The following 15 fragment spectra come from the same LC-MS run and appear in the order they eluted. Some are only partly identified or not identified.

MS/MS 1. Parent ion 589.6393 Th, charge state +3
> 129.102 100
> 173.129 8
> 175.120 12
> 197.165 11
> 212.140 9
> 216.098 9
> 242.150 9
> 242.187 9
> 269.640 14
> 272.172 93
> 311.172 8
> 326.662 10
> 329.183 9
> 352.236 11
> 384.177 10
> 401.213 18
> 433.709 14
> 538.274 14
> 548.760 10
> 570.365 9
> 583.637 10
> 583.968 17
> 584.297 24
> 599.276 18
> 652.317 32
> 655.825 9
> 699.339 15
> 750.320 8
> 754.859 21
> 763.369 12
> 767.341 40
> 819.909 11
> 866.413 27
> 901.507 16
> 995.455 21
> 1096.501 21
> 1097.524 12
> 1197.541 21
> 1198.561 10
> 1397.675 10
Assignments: no assignments
Candidates, best first: no peptide assigned
Precursor neutral mass: 1765.896 Da

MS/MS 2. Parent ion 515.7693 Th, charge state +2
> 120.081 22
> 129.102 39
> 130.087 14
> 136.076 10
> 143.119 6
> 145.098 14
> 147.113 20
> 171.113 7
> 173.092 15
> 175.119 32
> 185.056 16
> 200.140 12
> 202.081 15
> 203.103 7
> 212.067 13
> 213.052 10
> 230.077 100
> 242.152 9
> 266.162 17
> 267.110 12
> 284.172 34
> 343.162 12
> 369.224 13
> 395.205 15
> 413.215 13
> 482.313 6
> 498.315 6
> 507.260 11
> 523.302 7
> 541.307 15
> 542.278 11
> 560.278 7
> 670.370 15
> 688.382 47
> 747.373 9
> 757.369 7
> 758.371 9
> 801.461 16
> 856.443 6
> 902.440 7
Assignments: 120.081 [F immonium], 129.102 [y(1)-H2O], 130.087 [y(1)-NH3], 147.113 [y(1)], 202.081 [a(2)], 212.067 [b(2)-H2O], 213.052 [b(2)-NH3], 230.077 [b(2)], 266.162 [y(2)-H2O], 267.110 [internal EH], 284.172 [y(2)], 343.162 [b(3)], 395.205 [y(3)-H2O], 413.215 [y(3)], 507.260 [prec-NH3^2], 523.302 [y(4)-H2O], 541.307 [y(4)], 670.370 [y(5)-H2O], 688.382 [y(5)], 747.373 [b(6)], 801.461 [y(6)]
Candidates, best first:
* DNIFKEHK - 0.99
Intensity explained: 69%
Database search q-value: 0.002
Precursor neutral mass: 1029.524 Da

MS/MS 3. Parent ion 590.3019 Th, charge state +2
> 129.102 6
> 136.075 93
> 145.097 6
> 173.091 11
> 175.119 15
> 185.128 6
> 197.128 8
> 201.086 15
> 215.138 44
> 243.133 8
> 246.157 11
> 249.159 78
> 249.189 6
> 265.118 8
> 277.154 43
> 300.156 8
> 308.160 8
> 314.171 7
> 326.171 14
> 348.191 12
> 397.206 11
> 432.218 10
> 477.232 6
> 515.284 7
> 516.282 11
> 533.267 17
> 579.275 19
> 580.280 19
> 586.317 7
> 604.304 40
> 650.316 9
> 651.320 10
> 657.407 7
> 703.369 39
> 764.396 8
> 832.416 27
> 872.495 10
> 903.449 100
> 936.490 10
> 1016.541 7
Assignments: no assignments
Candidates, best first: no peptide assigned
Precursor neutral mass: 1178.589 Da

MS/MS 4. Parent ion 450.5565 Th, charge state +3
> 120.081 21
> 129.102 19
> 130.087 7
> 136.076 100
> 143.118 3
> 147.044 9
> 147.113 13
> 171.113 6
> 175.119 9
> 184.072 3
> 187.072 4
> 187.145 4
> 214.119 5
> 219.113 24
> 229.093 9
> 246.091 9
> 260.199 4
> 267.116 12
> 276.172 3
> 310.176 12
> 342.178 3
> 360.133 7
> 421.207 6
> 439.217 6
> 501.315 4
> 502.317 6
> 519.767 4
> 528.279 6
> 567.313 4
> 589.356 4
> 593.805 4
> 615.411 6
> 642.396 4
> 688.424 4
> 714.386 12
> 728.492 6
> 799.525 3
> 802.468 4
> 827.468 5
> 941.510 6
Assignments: no assignments
Candidates, best first: unknown
Precursor neutral mass: 1348.648 Da

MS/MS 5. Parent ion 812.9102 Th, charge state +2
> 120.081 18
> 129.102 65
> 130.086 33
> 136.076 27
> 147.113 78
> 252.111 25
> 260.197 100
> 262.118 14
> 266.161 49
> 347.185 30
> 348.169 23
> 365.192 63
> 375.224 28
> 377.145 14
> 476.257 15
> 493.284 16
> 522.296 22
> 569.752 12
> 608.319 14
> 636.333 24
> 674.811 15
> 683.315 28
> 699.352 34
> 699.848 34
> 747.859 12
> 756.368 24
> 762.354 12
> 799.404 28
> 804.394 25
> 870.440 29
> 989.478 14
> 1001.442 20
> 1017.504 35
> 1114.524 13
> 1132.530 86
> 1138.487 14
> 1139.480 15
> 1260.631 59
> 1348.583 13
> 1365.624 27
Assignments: 129.102 [y(1)-H2O], 130.086 [y(1)-NH3], 136.076 [Y immonium], 147.113 [y(1)], 266.161 [internal HK], 347.185 [b(3)-H2O], 348.169 [b(3)-NH3], 365.192 [b(3)], 476.257 [b(4)-NH3], 493.284 [b(4)], 699.352 [y(11)^2], 699.848 [y(11)^2 isotope], 804.394 [prec-NH3^2], 1114.524 [y(9)-H2O], 1132.530 [y(9)], 1260.631 [b(10)]
Candidates, best first:
* VQHKPTKDYYAM[Oxidation]K - 0.70
* VQHKP[Oxidation]TKDYYAMK - 0.10
Precursor neutral mass: 1623.806 Da

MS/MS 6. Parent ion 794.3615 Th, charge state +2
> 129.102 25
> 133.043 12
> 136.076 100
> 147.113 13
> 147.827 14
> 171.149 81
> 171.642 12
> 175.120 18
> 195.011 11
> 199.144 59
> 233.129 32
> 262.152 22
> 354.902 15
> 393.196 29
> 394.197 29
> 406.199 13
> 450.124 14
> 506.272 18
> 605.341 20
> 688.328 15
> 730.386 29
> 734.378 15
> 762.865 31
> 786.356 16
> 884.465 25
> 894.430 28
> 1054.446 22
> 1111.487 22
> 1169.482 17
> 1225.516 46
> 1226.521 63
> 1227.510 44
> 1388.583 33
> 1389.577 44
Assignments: 133.043 [C(cam) immonium], 136.076 [Y immonium], 171.149 [a(2)], 175.120 [y(1)], 199.144 [b(2)], 262.152 [y(2)], 393.196 [y(3)], 506.272 [y(4)], 605.341 [y(5)], 734.378 [y(6)], 894.430 [y(7)], 1054.446 [y(8)], 1111.487 [y(9)], 1225.516 [y(11)], 1226.521 [y(11) isotope], 1388.583 [y(12)], 1389.577 [y(12) isotope]
Candidates, best first:
* VVYGGGC[Carbamidomethyl]C[Carbamidomethyl]EVIMSR at M+1 - 0.99
Intensity explained: 64%
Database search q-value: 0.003
Precursor neutral mass: 1586.708 Da (M+1 peak)

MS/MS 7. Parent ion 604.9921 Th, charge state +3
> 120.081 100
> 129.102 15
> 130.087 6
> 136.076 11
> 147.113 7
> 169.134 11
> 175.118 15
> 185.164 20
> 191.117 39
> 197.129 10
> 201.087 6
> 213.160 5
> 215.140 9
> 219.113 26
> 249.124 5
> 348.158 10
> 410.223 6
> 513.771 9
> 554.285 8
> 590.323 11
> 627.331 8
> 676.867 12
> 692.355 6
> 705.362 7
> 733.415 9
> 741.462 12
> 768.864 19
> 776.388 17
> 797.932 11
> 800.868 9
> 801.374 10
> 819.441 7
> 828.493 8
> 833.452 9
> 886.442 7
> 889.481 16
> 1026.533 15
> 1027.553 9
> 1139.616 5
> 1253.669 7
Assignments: 120.081 [F immonium], 129.102 [y(1)-H2O], 130.087 [y(1)-NH3], 147.113 [y(1)], 185.164 [internal IV-CO], 191.117 [a(2)], 201.087 [internal AE], 213.160 [internal IV], 219.113 [b(2)], 348.158 [b(3)], 513.771 [y(9)^2], 590.323 [y(5)], 627.331 [y(11)^2], 676.867 [y(12)^2], 705.362 [y(6)], 733.415 [y(13)^2], 776.388 [y(7)], 797.932 [y(14)^2], 833.452 [y(15)^2], 889.481 [y(8)], 1026.533 [y(9)], 1139.616 [y(10)], 1253.669 [y(11)]
Candidates, best first:
* FAEIVNLHLADGSE[Methyl]RK - 0.50
* FAEIVNLHLADGSER[Methyl]K - 0.35
Precursor neutral mass: 1811.954 Da

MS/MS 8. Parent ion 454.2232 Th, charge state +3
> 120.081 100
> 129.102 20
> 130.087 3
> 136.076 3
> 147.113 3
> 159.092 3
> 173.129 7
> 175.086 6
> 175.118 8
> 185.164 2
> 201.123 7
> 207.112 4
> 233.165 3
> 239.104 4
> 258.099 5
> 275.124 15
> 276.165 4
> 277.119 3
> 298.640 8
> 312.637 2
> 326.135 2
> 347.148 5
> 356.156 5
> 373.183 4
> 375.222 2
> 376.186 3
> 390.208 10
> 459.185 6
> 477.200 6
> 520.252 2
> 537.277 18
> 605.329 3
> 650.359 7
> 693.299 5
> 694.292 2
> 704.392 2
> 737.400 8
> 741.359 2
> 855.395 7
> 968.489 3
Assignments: 120.081 [F immonium], 159.092 [W immonium], 173.129 [internal SL-CO], 175.118 [y(1)], 201.123 [internal SL], 239.104 [b(3)^2], 275.124 [b(2)], 276.165 [y(2)], 312.637 [b(4)^2], 347.148 [b(5)-H2O^2], 356.156 [b(5)^2], 373.183 [y(3)-NH3], 390.208 [y(3)], 459.185 [b(3)-H2O], 477.200 [b(3)], 520.252 [y(4)-NH3], 537.277 [y(4)], 650.359 [y(5)], 737.400 [y(6)]
Candidates, best first:
* HHW[Oxidation]FSLFNTR - 0.75
Precursor neutral mass: 1359.648 Da

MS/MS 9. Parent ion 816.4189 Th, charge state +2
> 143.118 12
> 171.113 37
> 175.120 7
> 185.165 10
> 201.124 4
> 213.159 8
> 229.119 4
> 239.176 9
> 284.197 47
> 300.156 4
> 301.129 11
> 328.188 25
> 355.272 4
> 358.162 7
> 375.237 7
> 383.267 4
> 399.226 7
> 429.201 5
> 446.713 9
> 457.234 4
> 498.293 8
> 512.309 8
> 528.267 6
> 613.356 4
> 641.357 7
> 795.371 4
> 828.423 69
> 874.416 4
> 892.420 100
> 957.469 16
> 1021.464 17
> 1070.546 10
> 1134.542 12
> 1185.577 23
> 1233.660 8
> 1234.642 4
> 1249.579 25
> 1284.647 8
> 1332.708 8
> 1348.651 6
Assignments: 143.118 [a(2)], 171.113 [b(2)], 175.120 [y(1)], 185.165 [internal VL-CO], 201.124 [internal DL-CO], 213.159 [internal VL], 229.119 [internal DL], 284.197 [b(3)], 300.156 [internal EAV], 328.188 [internal LVD], 355.272 [a(4)], 358.162 [internal DLE], 383.267 [b(4)], 446.713 [y(8)^2], 457.234 [internal VDLE], 498.293 [b(5)], 795.371 [y(7)], 874.416 [y(8)-H2O], 892.420 [y(8)], 1021.464 [y(9)], 1134.542 [y(10)], 1249.579 [y(11)], 1348.651 [y(12)]
Candidates, best first:
* AVLVDLEPGTM[Dioxidation]EAVR - 0.85
Intensity explained: 63%
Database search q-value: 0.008
Precursor neutral mass: 1630.823 Da

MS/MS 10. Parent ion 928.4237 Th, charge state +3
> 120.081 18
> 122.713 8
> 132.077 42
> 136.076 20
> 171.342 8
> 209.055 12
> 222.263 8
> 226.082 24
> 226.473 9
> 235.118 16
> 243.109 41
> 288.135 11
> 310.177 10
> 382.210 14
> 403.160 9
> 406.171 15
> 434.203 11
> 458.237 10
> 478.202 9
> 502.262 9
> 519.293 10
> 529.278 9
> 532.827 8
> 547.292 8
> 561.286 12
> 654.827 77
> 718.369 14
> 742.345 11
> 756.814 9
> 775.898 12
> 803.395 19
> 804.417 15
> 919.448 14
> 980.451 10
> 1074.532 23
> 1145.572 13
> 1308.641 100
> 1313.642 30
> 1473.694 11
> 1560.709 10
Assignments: 120.081 [F immonium], 136.076 [Y immonium], 226.082 [b(2)-NH3], 243.109 [b(2)], 310.177 [y(2)], 406.171 [b(3)], 561.286 [y(4)], 980.451 [b(8)], 1145.572 [y(9)], 1313.642 [y(11)], 1473.694 [y(12)], 1560.709 [y(13)]
Candidates, best first:
* NQYQLDAFNQSC[Carbamidomethyl]PADQDIINHYK at M+1 - 0.90
Intensity explained: 30%
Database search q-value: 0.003
Precursor neutral mass: 2782.249 Da (M+1 peak)

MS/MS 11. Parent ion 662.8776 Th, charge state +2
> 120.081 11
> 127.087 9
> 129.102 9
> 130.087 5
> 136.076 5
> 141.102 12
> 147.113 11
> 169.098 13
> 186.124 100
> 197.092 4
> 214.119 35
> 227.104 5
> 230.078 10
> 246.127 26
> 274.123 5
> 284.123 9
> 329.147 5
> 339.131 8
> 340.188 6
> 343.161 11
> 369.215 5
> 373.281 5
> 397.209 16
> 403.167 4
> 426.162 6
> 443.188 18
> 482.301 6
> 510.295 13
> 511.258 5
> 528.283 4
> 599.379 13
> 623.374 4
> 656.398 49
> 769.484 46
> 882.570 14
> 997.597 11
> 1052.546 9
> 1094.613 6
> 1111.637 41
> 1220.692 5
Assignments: no assignments
Candidates, best first: not identified
Precursor neutral mass: 1323.741 Da

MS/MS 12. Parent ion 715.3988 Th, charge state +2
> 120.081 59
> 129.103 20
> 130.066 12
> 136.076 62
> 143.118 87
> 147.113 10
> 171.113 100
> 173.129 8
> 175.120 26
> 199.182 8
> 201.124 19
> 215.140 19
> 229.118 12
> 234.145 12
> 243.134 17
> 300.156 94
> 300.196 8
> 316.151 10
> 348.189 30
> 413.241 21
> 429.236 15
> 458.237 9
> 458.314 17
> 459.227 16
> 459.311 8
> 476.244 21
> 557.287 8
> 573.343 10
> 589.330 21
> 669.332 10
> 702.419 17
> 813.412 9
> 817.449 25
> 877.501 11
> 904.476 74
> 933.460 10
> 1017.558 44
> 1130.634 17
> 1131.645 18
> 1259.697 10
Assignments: no assignments
Candidates, best first: no confident match
Precursor neutral mass: 1428.783 Da

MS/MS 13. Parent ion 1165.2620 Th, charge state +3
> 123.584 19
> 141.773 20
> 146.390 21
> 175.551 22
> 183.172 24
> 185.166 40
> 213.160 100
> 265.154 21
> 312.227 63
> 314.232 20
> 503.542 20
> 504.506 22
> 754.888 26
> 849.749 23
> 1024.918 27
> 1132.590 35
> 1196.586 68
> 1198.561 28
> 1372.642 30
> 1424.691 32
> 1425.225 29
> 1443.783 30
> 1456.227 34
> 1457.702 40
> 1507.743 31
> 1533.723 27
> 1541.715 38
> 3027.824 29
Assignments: 185.166 [a(2)], 213.160 [b(2)], 312.227 [b(3)], 1132.590 [b(12)-H2O], 1196.586 [y(10)], 1456.227 [y(26)^2], 1507.743 [y(13)], 1541.715 [y(28)^2]
Candidates, best first:
* VLVVGNPANTNALIC[Carbamidomethyl]SQYAPTIPKENFSAM[Oxidation]TR at M+1 - 0.55
* VLVVGNPANTNALIC[Carbamidomethyl]SQYAPTIP[Oxidation]KENFSAMTR at M+1 - 0.05
Precursor neutral mass: 3492.764 Da (M+1 peak)

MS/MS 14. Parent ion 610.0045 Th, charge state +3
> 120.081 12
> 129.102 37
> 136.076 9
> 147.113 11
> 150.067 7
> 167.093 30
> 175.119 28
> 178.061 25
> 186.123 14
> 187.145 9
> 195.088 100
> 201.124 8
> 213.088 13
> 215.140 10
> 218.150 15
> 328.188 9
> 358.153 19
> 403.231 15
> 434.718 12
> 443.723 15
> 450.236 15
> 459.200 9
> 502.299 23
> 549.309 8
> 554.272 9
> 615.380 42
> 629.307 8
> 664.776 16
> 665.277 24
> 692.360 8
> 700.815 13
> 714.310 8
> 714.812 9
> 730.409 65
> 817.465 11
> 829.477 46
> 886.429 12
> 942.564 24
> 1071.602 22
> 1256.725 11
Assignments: no assignments
Candidates, best first: not identified
Precursor neutral mass: 1826.992 Da

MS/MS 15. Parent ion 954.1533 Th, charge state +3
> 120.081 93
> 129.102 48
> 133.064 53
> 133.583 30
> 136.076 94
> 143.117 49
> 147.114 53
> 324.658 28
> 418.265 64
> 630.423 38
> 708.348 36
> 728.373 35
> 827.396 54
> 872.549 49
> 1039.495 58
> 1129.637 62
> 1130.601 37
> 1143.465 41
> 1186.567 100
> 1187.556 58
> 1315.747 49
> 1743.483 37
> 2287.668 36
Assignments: 120.081 [F immonium], 129.102 [y(1)-H2O], 136.076 [Y immonium], 147.114 [y(1)], 418.265 [y(4)], 630.423 [y(6)], 827.396 [b(8)], 872.549 [y(8)], 1039.495 [b(10)], 1129.637 [y(10)], 1186.567 [b(11)], 1315.747 [y(12)]
Candidates, best first:
* YAAIHAEAPDFVEMSVEQEILVTGIK - 0.90
Intensity explained: 63%
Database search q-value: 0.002
Precursor neutral mass: 2859.438 Da

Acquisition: enzyme=trypsin. Note that the instrument was Q Exactive HF.